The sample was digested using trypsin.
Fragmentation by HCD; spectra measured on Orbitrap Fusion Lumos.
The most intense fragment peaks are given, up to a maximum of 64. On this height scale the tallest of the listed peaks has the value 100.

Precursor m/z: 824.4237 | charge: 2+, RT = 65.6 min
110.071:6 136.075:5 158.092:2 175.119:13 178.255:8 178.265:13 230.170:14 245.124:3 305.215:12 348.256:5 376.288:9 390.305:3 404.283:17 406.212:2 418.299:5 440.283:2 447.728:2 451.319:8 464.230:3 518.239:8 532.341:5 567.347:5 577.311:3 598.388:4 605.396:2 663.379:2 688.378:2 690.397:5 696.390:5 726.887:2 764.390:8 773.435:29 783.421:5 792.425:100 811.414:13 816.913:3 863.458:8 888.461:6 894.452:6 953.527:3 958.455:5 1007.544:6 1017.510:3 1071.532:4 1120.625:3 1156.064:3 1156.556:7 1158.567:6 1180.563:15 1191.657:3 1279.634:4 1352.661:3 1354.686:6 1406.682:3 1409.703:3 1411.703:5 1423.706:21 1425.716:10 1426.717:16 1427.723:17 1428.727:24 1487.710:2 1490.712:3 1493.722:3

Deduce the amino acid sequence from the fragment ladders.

For precursor m/z 824.4237 and charge 2+: neutral mass 1646.833 Da.

y-ion ladder, read starting at the C-terminus, from H2O plus a proton (19.018):
y1 175.119: +156.101 = R
y? 464.230: +289.111 = residues not identified by this step
y? 577.311: +113.081 = L/I
y? 690.397: +113.086 = L/I
Difference between MH+ and the last y ion: 957.44 = residues not identified by this step

b series, N-terminal residue first, counted from a proton (1.007):
b1 404.283: +403.276 = V with the terminal +304.21
b2 567.347: +163.064 = Y
b3 696.390: +129.043 = E
b4 811.414: +115.024 = D
b5 958.455: +147.041 = M(+15.99)
b6 1071.532: +113.077 = L/I

Result: [+304.2071]-VYEDM[+15.9949]LL[289.111]R, incomplete where a mass is shown. Leu and Ile weigh the same, so both are written L.

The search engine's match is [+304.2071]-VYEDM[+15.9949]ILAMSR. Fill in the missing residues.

The gap of 289.111 is AMS, calculated 289.110.
The whole peptide comes to 1646.833 Da, against 1646.833 measured.

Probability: 99%
Ions assigned: 175.119: y1; 464.230: y4; 577.311: y5; 690.397: y6; 404.283: b1; 567.347: b2; 696.390: b3; 811.414: b4; 958.455: b5; 1071.532: b6; 158.092: y1-NH3; 245.124: y2-NH3; 773.435: y7-CH4SO; 888.461: y8-CH4SO; 1017.510: y9-CH4SO; 1180.563: y10-CH4SO; 894.452: b5-CH4SO; 1007.544: b6-CH4SO; 1120.625: b7-CH4SO; 1191.657: b8-CH4SO; 376.288: a1; 783.421: a4; 792.425: prec-CH4SO^2; 136.075: Imm-Y; 305.215: tag ion